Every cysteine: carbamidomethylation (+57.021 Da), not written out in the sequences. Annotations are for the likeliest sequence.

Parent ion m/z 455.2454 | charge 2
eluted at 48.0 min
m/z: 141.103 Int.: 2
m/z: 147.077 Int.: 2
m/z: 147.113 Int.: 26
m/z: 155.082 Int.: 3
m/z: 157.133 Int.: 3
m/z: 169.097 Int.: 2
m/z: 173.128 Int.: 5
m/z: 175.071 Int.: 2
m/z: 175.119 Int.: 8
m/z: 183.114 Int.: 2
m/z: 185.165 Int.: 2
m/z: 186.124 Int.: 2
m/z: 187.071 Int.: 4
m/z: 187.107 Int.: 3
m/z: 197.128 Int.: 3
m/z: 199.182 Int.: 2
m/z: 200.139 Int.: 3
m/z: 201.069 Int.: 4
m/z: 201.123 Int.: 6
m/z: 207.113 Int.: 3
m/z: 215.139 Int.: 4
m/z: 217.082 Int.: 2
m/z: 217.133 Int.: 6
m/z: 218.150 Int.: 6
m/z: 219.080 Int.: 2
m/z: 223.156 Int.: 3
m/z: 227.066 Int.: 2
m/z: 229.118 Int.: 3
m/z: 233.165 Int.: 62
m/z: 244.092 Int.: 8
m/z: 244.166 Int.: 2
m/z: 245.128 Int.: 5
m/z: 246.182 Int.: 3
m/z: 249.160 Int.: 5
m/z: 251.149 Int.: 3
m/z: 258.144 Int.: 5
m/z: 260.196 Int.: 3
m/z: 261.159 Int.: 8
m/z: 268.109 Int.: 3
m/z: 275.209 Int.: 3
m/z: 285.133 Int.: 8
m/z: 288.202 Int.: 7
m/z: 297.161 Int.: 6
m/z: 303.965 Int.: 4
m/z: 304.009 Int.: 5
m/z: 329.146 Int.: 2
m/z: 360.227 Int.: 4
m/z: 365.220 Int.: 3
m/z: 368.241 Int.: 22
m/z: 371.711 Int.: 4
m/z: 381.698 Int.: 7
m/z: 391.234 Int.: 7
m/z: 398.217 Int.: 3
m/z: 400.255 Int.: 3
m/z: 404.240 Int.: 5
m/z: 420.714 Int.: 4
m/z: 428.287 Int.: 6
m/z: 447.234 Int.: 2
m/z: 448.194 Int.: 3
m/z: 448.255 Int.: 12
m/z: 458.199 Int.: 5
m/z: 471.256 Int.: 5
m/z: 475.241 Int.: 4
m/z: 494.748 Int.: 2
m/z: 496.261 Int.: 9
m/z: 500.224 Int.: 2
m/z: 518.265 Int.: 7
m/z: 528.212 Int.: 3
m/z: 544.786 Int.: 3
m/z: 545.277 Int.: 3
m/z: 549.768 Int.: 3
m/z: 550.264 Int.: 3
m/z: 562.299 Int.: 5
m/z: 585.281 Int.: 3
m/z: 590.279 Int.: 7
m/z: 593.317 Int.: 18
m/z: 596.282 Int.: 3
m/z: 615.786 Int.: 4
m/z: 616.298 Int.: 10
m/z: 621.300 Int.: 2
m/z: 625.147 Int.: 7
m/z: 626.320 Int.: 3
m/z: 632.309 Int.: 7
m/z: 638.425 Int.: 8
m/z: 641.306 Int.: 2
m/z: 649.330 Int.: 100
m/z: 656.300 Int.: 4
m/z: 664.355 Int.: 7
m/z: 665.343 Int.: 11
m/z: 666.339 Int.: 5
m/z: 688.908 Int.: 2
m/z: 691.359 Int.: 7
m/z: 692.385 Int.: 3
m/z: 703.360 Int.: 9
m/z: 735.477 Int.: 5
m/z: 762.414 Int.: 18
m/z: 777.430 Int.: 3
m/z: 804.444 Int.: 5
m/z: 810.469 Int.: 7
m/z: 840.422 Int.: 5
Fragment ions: {"y1": 147.113, "a2": 233.165, "b2": 261.159, "y3": 391.234, "y4": 448.255, "y5": 562.299, "y6-17": 632.309, "y6": 649.330, "y7": 762.414}
ID: FISNGPFK
Conf.: almost certain
Formula: C44H64N10O11 | Theoretical neutral mass: 908.4756 Da | Intensity explained: 37% | Bonds covered: 6 of 7 | Protein: Cadherin 11 (CDH11, A2VDQ6) | Protein positions: 358-365 | Organism: Bos taurus | Precursor neutral mass: 908.476 Da | Order taken from the database: P6-F7
Probable co-eluting peptide: MDQFHLDDNVK [z=3] - y2 246.182, y3 360.227, y5 590.279, y6 703.360, y7 840.422

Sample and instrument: Material from Bos taurus was analysed. Proteolytic enzyme: trypsin. Instrument: Q Exactive, HCD.